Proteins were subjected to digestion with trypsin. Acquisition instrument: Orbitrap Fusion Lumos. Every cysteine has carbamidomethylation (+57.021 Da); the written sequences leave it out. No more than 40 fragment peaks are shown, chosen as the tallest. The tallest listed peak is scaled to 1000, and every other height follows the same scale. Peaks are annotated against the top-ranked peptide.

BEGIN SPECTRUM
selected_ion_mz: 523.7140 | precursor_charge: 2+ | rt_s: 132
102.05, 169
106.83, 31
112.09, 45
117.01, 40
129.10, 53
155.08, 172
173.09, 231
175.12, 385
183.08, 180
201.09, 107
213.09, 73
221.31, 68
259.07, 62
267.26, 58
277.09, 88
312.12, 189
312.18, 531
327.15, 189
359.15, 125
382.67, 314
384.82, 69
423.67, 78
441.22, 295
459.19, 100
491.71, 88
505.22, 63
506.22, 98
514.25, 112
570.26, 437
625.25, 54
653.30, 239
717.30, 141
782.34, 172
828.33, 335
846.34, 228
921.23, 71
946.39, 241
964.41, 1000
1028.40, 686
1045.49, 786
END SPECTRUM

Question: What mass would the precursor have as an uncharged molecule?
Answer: 1045.413 Da, from (m/z − 1.00728) × 2.

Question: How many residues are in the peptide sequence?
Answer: The peptide has 8 residues.

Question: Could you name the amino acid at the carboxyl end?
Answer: R = arginine.

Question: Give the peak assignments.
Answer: y1 175.12 | y2 312.18 | y3 441.22 | y4 570.26 | y5 717.30 | y5++ 359.15 | y6 846.34 | y6++ 423.67 | y7++ 459.19 | b2 201.09 | y5-CH4SO++ 327.15 | y6-CH4SO 782.34 | y6-H2O 828.33 | b2-H2O 183.08 | b3-H2O 312.12 | a1 102.05 | a2 173.09 | parent-CH4SO++ 491.71 | EM[+15.9949]-H2O internal 259.07 | EM[+15.9949] internal 277.09 | R-NH3 immonium 112.09

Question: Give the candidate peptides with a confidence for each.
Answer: EAEM[+15.9949]EEHR
Match confidence: 0.99
Could also be: nothing close

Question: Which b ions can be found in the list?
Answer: b2.

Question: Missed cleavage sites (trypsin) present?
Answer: No missed cleavages.